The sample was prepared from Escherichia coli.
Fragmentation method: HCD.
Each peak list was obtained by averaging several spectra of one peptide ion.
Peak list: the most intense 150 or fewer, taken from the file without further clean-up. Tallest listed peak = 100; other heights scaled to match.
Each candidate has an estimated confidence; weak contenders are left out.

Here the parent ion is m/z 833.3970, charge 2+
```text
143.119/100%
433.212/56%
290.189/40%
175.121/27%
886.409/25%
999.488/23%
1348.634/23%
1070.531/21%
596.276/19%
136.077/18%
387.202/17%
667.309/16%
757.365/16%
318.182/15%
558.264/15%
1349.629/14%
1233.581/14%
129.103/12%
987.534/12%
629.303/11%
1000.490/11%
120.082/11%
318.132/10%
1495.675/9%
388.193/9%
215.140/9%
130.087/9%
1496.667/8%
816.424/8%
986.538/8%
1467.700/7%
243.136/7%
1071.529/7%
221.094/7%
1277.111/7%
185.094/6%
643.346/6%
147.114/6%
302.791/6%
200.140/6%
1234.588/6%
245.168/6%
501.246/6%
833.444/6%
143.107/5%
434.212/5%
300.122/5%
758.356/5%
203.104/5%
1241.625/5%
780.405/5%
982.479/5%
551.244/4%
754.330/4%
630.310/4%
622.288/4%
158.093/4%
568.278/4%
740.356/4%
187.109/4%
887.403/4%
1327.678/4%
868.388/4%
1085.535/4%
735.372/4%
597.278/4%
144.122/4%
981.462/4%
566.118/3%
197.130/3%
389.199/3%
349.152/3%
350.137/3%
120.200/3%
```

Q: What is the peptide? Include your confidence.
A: [Carbamidomethyl]-IFDYALEQAGNPDR (0.99)

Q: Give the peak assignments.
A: 120.082 imm. F, 136.077 imm. Y, 143.119 a1, 144.122 a1 M+1, 158.093 y1-NH3, 175.121 y1, 215.140 int(LE-CO), 243.136 int(LE), 290.189 a2, 318.182 b2, 350.137 int(DYA), 387.202 y3, 433.212 b3, 434.212 b3 M+1, 501.246 y4, 558.264 y5, 568.278 a4, 596.276 b4, 597.278 b4 M+1, 629.303 y6, 630.310 y6 M+1, 667.309 b5, 740.356 y7-NH3, 757.365 y7, 758.356 y7 M+1, 780.405 b6, 868.388 y8-H2O, 886.409 y8, 887.403 y8 M+1, 981.462 y9-H2O, 982.479 y9-NH3, 999.488 y9, 1000.490 y9 M+1, 1070.531 y10, 1071.529 y10 M+1, 1233.581 y11, 1234.588 y11 M+1, 1348.634 y12, 1349.629 y12 M+1, 1495.675 y13, 1496.667 y13 M+1

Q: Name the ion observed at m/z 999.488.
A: m/z 999.488 corresponds to y9, i.e. the last 9 residues (LEQAGNPDR), charge 1+.

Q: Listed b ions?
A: b2, b3, b4, b5 and b6.

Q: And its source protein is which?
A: Pyrimidine 5'-nucleotidase YjjG (yjjG, P0A8Y1), residues 155 to 168.